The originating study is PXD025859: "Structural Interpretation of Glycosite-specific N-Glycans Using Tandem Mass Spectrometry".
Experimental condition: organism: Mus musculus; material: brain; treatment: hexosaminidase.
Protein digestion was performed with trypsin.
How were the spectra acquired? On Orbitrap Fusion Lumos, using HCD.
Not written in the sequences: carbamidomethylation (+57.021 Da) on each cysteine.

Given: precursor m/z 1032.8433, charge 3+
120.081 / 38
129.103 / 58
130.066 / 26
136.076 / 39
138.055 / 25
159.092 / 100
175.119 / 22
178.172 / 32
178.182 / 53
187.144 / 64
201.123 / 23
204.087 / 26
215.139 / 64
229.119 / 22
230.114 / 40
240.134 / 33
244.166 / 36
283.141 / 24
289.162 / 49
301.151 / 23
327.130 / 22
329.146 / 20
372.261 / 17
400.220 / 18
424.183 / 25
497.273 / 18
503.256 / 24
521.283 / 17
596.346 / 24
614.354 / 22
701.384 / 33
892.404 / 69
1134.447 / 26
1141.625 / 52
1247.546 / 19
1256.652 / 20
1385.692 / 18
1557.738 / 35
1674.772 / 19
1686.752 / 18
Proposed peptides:
  LLTATDSIQLWAPPGGDILEEEEDVDNR (90%)
Molecular formula: C134H210N34O50
Calculated mass: 3095.4935 Da
Error: +4.7 ppm
Share of listed intensity explained: 30%
Bonds covered: 7 of 27
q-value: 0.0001
Protein: DmX-like protein 2 (Dmxl2, Q8BPN8)
Species: Mus musculus
Neutral mass: 3095.508 Da
Ions assigned: 159.09 imm. W | 175.12 y1 | 289.16 y2 | 327.13 internal PGGD | 329.15 internal VDN | 424.18 internal PPGGD | 503.26 y4 | 892.40 y16(2+) | 1134.45 y9 | 1247.55 y10 | 1686.75 y15